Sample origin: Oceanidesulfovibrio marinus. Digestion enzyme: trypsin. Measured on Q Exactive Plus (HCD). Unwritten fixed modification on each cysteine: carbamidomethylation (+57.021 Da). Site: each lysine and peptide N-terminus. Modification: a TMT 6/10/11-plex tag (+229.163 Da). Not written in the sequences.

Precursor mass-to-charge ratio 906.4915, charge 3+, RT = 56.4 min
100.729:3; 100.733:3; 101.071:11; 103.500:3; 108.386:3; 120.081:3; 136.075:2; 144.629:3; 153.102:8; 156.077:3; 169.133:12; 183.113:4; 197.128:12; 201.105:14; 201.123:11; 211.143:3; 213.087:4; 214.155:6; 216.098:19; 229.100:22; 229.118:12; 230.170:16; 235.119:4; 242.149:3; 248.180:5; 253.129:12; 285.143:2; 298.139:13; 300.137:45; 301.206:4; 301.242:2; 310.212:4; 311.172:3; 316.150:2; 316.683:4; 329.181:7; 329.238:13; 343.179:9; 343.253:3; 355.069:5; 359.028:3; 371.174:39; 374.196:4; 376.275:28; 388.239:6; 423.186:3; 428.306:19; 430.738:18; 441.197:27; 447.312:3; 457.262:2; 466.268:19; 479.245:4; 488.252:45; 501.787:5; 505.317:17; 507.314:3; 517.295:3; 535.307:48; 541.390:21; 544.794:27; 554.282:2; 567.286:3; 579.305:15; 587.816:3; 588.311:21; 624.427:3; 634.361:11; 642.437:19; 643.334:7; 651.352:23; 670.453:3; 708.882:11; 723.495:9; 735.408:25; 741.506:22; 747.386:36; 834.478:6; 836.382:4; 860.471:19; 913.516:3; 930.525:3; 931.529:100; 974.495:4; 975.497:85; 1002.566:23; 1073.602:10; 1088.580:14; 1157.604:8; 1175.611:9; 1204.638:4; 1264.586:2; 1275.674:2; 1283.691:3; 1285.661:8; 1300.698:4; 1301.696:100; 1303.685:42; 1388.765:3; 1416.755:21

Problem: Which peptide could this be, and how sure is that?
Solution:
1. ASFPDLDLSQIPMAAPVTEEK | confident

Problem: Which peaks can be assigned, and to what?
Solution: 376.275 = y1, 505.317 = y2, 634.361 = y3, 735.408 = y4, 834.478 = y5, 931.529 = y6, 466.268 = y6²⁺, 1002.566 = y7, 501.787 = y7²⁺, 1073.602 = y8, 1204.638 = y9, 1301.696 = y10, 651.352 = y10²⁺, 301.206 = b1, 388.239 = b2, 535.307 = b3, 747.386 = b5, 860.471 = b6, 975.497 = b7, 1088.580 = b8, 1175.611 = b9, 1416.755 = b11, 913.516 = y6-H2O, 457.262 = y6-H2O²⁺, 1283.691 = y10-H2O, 517.295 = b3-H2O, 1157.604 = b9-H2O, 1285.661 = b10-H2O, 507.314 = a3, 1388.765 = a11, 169.133 = PV-CO internal, 183.113 = LS-H2O internal, 197.128 = PV internal, 201.105 = PM-CO internal, 201.123 = LS internal, 211.143 = IP internal, 213.087 = PD internal, 214.155 = QI-CO internal, 216.098 = SQ internal, 229.100 = PM internal, 229.118 = DL internal, 242.149 = QI internal, 298.139 = DLS-H2O internal, 300.137 = PMA internal, 311.172 = LSQ-H2O internal, 316.150 = DLS internal, 329.181 = LSQ internal, 371.174 = PMAA internal, 441.197 = PDLD internal, 554.282 = PDLDL internal, 101.071 = imm. Q, 120.081 = imm. F, 230.170 = whole tag